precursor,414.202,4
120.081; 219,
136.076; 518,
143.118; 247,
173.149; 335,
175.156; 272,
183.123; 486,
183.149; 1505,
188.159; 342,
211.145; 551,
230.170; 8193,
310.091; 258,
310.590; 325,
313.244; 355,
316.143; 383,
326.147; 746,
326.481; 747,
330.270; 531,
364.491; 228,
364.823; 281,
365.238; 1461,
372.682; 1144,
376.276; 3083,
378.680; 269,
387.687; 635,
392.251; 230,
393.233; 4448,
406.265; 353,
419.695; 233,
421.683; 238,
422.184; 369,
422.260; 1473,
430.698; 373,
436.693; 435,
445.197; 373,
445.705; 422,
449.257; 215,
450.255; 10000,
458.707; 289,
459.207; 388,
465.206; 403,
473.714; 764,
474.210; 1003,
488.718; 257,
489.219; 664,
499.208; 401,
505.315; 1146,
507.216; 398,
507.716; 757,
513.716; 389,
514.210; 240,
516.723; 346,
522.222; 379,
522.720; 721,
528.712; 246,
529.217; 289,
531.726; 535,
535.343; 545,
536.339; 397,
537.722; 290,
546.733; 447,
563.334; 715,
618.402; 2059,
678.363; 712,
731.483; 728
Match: (tmt)-YGLDSDLSC(cam)K(tmt) with a calcium ion in place of two protons (+37.947 Da); the site is not settled
Estimated confidence: strong, 90%
Protein match: Pigment epithelium-derived factor (SERPINF1, P36955) | Residues: 253-262 | Species: Homo sapiens
Identified fragments:
Imm-Y: 136.076
intact tag: 230.170
y9 4+: 316.143
a1: 365.238
y1: 376.276
b1: 393.233
a2: 422.260
y5-NH3 2+: 436.693
y5 2+: 445.197
b2: 450.255
y6 2+: 488.718
a3: 535.343
y7-NH3 2+: 537.722
b3: 563.334
b4: 678.363

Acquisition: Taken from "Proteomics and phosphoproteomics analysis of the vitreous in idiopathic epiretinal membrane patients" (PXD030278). This one is from Homo sapiens. Vitreous lysed with protease and phosphatase inhibitors, acetone-precipitated, trypsin-digested, TMT-labelled, high-pH RP fractionated into 9 fractions, IMAC phosphopeptide enrichment; nanoLC-MS/MS on Orbitrap Exploris 480 with FAIMS, DDA HCD. Recorded for this sample: material: vitreous humor. Proteolysis was carried out with trypsin. Which instrument and fragmentation? Orbitrap Exploris 480 and HCD.